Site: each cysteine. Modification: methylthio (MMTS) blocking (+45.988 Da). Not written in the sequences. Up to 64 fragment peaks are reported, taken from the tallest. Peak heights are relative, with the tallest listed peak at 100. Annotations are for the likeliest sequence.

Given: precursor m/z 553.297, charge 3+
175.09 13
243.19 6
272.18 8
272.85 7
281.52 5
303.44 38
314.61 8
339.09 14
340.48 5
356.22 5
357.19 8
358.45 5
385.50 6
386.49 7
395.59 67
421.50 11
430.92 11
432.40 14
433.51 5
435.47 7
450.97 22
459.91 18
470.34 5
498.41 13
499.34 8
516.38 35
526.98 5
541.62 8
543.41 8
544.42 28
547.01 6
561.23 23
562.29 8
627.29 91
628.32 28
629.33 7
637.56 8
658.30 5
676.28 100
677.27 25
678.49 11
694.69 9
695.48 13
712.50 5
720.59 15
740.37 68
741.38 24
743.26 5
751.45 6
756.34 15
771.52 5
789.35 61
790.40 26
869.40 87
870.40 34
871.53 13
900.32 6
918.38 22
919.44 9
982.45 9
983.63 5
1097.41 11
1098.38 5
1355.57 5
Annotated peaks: [(676.28, "y5"), (627.29, "b5"), (869.40, "b7"), (740.37, "b6"), (395.59, "y6++"), (789.35, "y6"), (516.38, "y8++"), (870.40, "b7 isotope"), (628.32, "b5 isotope"), (790.40, "y6 isotope"), (677.27, "y5 isotope"), (741.38, "b6 isotope"), (561.23, "y4"), (918.38, "y7"), (459.91, "y7++"), (432.40, "y3"), (175.09, "y1"), (1097.41, "b9"), (919.44, "y7 isotope"), (982.45, "b8"), (694.69, "y11++"), (562.29, "y4 isotope"), (637.56, "y10++"), (357.19, "a3"), (435.47, "b7++"), (470.34, "a4"), (433.51, "y3 isotope"), (658.30, "y5-H2O"), (1098.38, "b9 isotope"), (983.63, "b8 isotope"), (1355.57, "b11")]
Putative IDs: {"IRDIEIELDEEKR": "almost certain"}
Modifications: none
Calculated mass: 1656.8683 Da
Share of listed intensity explained: 71%
From protein: Myosin tail domain-containing protein (BEMITA_LOCUS10627, A0A9P0ADE7)
Location: 499-511
Protein's organism: Bemisia tabaci
Order not fixed by the main ion series: I1-R2, I4-E5

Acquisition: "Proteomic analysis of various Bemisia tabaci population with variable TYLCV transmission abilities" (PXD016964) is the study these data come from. Organism(s): Bemisia tabaci. The sample: material: whole adult insects; medium: cotton seedlings. The sample was digested using trypsin. The spectra were recorded on LTQ Orbitrap Velos. Fragments were measured at unit resolution, so match them within 0.5 m/z.